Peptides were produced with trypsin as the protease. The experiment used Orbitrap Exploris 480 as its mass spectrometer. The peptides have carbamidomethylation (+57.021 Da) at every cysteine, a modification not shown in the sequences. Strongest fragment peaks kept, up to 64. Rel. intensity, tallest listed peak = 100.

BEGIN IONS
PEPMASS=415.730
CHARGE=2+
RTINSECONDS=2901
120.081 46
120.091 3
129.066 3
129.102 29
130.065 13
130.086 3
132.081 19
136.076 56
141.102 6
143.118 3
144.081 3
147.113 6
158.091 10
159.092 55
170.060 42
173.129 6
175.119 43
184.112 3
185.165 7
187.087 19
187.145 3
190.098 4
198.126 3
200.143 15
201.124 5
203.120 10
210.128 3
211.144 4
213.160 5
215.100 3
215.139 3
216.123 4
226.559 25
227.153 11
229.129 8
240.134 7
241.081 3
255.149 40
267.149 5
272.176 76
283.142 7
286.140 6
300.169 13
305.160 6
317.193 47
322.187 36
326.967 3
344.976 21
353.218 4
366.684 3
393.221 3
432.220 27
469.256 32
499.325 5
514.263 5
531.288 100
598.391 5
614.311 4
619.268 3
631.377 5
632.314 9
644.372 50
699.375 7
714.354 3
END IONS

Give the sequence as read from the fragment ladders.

The precursor m/z of 415.730 at charge 2+ translates to a neutral mass of 829.445 Da.

Start at 19.018 (water plus a proton) and follow the y series from the C-terminus:
y1 175.119: +156.101 = R
y3 317.193: +142.074 = tentatively A + A
y4 432.220: +115.027 = D
y5 531.288: +99.068 = V
y6 644.372: +113.084 = L/I
What remains between the final y ion and the whole peptide (MH+)? 186.08 = W

For the b series, read from the N-terminus and start from a proton (1.007):
b2 300.169: +299.162 = a mass that would fit L/I + W
b4 514.263: +214.094 = a mass that would fit D + V
Delta mass, final b ion to full peptide (MH+ minus water): 298.18 = residues left unassigned

These steps get as far as WLVD{142.074}R, leaving the gaps open. Mass does not tell L from I, so L stands for either.

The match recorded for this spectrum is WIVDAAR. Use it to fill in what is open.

AA accounts for the 142.074 gap (calc. 142.074).
Calculated mass 829.445 Da; observed 829.445 Da.

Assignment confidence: 0.99
Fragment matches: 531.288 = y(5) | 272.176 = a(2) | 159.092 = imm W | 644.372 = y(6) | 317.193 = y(3) | 175.119 = y(1) | 432.220 = y(4) | 300.169 = b(2) | 158.091 = y(1)-NH3 | 229.129 = y(2)-NH3 | 185.165 = IV-CO internal | 286.140 = VDA internal | 213.160 = IV internal | 514.263 = b(4)